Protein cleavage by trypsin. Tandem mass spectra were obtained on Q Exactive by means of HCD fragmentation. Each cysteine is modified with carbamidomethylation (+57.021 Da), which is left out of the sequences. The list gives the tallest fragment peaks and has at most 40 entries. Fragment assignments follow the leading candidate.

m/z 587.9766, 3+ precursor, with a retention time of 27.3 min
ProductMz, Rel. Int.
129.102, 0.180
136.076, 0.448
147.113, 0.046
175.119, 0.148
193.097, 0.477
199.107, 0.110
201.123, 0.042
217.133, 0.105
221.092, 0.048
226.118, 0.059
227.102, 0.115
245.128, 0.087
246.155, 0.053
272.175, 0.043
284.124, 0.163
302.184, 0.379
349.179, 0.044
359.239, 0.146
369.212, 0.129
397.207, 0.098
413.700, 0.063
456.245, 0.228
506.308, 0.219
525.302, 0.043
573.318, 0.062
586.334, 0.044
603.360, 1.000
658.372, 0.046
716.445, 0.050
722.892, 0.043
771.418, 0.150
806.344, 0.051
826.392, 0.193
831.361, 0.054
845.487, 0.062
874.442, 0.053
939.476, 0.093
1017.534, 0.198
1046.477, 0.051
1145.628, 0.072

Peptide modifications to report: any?
No modification to report.

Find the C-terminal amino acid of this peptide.
R, that is, arginine.

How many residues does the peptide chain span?
16 residues long.

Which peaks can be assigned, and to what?
175.119 (y1) | 246.155 (y2) | 359.239 (y3) | 506.308 (y4) | 603.360 (y5) | 302.184 (y5++) | 716.445 (y6) | 845.487 (y7) | 1017.534 (y9) | 1145.628 (y10) | 573.318 (y10++) | 658.372 (y12++) | 722.892 (y13++) | 771.418 (y14++) | 221.092 (b2) | 1046.477 (b10) | 586.334 (y5-NH3) | 193.097 (a2) | 199.107 (internal PE-CO) | 217.133 (internal PF-CO) | 227.102 (internal PE) | 245.128 (internal PF) | 284.124 (internal PEG) | 397.207 (internal PEGL) | 525.302 (internal PEGLK) | 136.076 (imm(Y))

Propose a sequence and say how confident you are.
GYPEGLKGDEIPFLAR
Posterior probability: 0.99

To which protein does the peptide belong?
Stage 0 sporulation protein A homolog (Cthe_0725, A3DDD1, Acetivibrio thermocellus), residues 418 to 433.

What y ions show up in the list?
y1, y2, y3, y4, y5, y6, y7, y9, y10, y12, y13 and y14.

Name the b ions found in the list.
b2 and b10.

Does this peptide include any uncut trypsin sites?
1 skipped, after K7.